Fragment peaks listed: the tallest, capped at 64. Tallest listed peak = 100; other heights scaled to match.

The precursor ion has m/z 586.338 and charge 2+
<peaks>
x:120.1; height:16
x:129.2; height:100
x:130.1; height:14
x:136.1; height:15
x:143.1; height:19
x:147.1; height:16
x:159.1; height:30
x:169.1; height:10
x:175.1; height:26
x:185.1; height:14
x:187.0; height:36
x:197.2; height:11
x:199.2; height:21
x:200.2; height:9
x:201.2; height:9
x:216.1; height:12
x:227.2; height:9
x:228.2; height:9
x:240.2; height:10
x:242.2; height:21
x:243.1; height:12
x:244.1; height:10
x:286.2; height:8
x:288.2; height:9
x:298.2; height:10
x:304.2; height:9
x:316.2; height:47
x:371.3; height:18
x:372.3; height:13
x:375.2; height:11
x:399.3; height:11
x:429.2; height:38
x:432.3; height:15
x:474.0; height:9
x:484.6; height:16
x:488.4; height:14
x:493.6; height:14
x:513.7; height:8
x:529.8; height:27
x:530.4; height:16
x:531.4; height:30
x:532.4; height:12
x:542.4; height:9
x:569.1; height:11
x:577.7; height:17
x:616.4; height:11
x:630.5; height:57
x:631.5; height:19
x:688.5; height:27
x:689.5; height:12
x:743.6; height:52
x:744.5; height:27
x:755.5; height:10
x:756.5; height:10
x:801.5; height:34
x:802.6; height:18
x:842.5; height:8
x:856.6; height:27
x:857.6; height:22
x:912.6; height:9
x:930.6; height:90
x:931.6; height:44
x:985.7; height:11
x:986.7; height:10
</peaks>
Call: DAELLVVKER
Probability correct: 0.99
Other contenders: none
PTMs: none
Calculated mass: 1170.6608 Da
Share of listed intensity explained: 38%
Bonds covered: 8 of 9
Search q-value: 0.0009
Protein match: FERM domain-containing protein (A0A913X903)
Organism: Exaiptasia diaphana
Neutral mass: 1170.661 Da
Peak annotations: 175.1 (y1+); 304.2 (y2+); 432.3 (y3+); 531.4 (y4+); 630.5 (y5+); 743.6 (y6+); 856.6 (y7+); 985.7 (y8+); 493.6 (y8++); 187.0 (b2+); 316.2 (b3+); 429.2 (b4+); 542.4 (b5+); 286.2 (y2-H2O+); 169.1 (b2-H2O+); 298.2 (b3-H2O+); 159.1 (a2+); 288.2 (a3+); 532.4 (y4+ M+1); 631.5 (y5+ M+1); 744.5 (y6+ M+1)

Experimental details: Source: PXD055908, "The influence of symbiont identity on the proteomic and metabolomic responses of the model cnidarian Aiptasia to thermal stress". The material is from Exaiptasia diaphana. Conditions of this sample: material: host tissue fraction (symbionts removed). Protease for the digest: trypsin. Fragmentation was carried out by HCD, with Orbitrap Fusion Lumos as the instrument. MS2 resolution: low (0.5 m/z tolerance).